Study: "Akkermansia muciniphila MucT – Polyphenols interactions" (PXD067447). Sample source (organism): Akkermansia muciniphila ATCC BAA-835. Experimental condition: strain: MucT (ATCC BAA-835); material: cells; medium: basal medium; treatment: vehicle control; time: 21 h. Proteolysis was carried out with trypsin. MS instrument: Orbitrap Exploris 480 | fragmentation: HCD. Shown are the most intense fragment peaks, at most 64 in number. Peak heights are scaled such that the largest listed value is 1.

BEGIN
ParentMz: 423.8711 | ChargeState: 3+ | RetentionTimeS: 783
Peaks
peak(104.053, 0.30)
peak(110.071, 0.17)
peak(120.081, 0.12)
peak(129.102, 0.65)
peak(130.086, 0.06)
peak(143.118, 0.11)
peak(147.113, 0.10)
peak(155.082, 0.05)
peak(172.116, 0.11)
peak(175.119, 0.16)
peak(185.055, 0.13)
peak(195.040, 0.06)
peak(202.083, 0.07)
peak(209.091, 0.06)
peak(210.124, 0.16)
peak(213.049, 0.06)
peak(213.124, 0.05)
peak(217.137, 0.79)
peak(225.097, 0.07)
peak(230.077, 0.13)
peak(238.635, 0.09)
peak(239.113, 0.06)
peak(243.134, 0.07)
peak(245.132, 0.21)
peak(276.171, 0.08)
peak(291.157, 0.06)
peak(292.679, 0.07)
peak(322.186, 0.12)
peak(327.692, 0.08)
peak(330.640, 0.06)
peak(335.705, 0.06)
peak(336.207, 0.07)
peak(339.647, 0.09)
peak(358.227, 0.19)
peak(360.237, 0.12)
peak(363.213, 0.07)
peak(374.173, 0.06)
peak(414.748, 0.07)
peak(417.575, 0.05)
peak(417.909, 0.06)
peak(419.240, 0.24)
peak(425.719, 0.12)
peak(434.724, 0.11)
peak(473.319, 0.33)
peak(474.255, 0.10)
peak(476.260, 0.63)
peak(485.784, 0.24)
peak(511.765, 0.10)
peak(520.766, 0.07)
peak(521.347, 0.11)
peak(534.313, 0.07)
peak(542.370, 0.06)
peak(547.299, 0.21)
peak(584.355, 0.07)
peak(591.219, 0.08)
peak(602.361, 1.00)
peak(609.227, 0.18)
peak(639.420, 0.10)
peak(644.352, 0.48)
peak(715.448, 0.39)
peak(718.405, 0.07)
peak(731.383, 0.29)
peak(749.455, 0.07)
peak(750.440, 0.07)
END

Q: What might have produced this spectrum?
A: DNATHSPAGPFR (firm, 99%)

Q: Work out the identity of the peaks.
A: 175.119 y1, 322.186 y2, 419.240 y3, 210.124 y3 2+, 476.260 y4, 238.635 y4 2+, 547.299 y5, 644.352 y6, 731.383 y7, 434.724 y8 2+, 520.766 y10 2+, 230.077 b2, 425.719 y8-H2O 2+, 511.765 y10-H2O 2+, 213.049 b2-NH3, 609.227 b6-NH3, 202.083 a2, 110.071 imm H, 120.081 imm F
Probably mixed in: MLELGRK [z=2] - 147.113 y1, 245.132 b2, 360.237 y3, 374.173 b3, 473.319 y4, 602.361 y5, 715.448 y6